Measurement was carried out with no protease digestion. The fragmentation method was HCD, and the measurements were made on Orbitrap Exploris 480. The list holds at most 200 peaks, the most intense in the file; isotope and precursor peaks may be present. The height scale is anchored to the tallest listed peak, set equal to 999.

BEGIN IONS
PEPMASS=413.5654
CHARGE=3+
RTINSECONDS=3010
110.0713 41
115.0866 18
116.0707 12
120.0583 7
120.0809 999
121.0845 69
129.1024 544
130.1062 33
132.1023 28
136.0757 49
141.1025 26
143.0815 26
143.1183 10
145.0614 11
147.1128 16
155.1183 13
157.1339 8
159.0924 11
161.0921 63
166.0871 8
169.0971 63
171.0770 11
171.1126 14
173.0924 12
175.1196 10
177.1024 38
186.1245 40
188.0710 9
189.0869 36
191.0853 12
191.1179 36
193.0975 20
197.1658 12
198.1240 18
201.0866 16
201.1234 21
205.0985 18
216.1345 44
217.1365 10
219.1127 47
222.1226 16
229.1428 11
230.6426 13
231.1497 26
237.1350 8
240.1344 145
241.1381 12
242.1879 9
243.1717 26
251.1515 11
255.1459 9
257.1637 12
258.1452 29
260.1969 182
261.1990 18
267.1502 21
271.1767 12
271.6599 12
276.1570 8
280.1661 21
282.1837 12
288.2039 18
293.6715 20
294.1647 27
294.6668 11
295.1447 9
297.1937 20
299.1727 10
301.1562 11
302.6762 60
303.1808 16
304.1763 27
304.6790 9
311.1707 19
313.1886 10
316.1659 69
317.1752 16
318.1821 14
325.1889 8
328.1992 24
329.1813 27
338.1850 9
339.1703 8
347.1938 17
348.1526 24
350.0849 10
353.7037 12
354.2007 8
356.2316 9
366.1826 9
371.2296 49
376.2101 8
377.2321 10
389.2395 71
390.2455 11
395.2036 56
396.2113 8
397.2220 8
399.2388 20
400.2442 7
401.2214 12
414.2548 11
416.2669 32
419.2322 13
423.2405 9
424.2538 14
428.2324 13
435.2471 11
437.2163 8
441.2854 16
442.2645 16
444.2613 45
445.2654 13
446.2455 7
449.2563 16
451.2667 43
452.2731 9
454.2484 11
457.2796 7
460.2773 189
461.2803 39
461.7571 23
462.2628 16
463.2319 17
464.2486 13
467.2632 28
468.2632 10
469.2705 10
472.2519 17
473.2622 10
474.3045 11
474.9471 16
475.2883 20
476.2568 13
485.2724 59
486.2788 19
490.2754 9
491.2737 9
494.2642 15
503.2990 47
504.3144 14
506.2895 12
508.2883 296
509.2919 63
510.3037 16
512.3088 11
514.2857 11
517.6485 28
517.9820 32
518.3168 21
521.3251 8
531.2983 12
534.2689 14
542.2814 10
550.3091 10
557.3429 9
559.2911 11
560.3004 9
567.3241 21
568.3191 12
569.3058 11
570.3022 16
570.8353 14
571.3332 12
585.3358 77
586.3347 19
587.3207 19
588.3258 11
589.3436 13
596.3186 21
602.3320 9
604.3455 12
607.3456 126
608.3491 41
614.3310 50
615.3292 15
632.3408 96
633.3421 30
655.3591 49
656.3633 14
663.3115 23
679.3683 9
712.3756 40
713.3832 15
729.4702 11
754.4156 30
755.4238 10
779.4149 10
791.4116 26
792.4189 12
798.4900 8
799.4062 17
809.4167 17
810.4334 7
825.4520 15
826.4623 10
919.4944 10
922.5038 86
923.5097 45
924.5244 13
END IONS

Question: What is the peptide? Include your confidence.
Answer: TSKPAFFAEKL, probability 0.99

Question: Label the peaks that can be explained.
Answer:
immonium F	120.0809
y_4	460.2773
y_2	260.1969
internal-EK-18	240.1344
y_5	607.3456
b_6	632.3408
y_8	922.5038
y_3	389.2395
immonium F+i	121.0845
internal-PAF	316.1659
a_2	161.0921
internal-PA	169.0971
b_5	485.2724
b_6-18	614.3310
y_3-18	371.2296
internal-AF	219.1127
y_8+i	923.5097
internal-KPAF	444.2613
internal-SK	216.1345
y_5+i	608.3491
y_4+i	461.2803
internal-AF-28	191.1179
b_2	189.0869
y_6	754.4156
b_6+i	633.3421
internal-EK	258.1452
y_1	132.1023
b_5-18	467.2632
internal-AEK	329.1813
y_5(2+)	304.1763
y_2-17	243.1717
internal-PA-28	141.1025
y_8(2+)	461.7571
internal-PAFFAE	663.3115
internal-FF-28	267.1502
internal-KPA	297.1937
internal-AEK-18	311.1707
b_5+i	486.2788
y_2+i	261.1990
internal-SK-18	198.1240
internal-PAFF	463.2319
y_8(2+)+i	462.2628
internal-AE	201.0866
y_4-18	442.2645
y_7	825.4520
b_6-18+i	615.3292
internal-PAFFA	534.2689
y_4(2+)	230.6426
internal-KPAF+i	445.2654
a_6	604.3455
internal-EK-18+i	241.1381
internal-AE-28	173.0924
y_3+i	390.2455
b_2-18	171.0770
b_3(2+)	159.0924
internal-SK+i	217.1365
b_3-18	299.1727
y_6+i	755.4238
b_5-18+i	468.2632
b_7	779.4149
y_7+i	826.4623
internal-SKP	313.1886
y_2-18	242.1879
internal-AFF	366.1826
y_5(2+)+i	304.6790
internal-FF	295.1447
internal-AFFA	437.2163
a_5	457.2796